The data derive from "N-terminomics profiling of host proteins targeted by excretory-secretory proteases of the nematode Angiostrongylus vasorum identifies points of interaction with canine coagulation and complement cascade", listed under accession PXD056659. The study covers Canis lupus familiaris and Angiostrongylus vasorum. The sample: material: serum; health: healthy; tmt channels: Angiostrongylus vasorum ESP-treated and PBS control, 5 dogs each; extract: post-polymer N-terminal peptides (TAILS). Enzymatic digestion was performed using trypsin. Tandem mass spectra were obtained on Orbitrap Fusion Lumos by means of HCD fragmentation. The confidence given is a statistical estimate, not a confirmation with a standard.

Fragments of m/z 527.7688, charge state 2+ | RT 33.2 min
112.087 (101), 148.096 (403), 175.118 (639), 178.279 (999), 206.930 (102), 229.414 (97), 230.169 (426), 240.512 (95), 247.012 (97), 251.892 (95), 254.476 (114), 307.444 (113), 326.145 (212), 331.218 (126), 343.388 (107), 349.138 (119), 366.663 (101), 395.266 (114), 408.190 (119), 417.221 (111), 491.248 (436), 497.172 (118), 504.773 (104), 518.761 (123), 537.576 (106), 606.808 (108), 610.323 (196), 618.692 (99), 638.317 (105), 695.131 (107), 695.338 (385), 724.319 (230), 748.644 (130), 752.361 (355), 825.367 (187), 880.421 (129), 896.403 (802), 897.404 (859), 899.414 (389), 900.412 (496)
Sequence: [+229.1629]-TC[+57.0215]FGGQR [firm]
PTMs: a TMT 6/10/11-plex tag on the N-terminus and carbamidomethylation on C2
Calculated monoisotopic mass: 1053.5229 Da
Neutral mass: 1053.523 Da
Residues the ladder does not order: none
Labelled peaks: 112.087: immonium R-17 | 175.118: y1 | 230.169: intact tag | 331.218: b1 | 417.221: y4 | 491.248: b2 | 518.761: prec-18(2+) | 610.323: a3 | 638.317: b3 | 695.338: b4 | 724.319: y6 | 752.361: b5 | 880.421: b6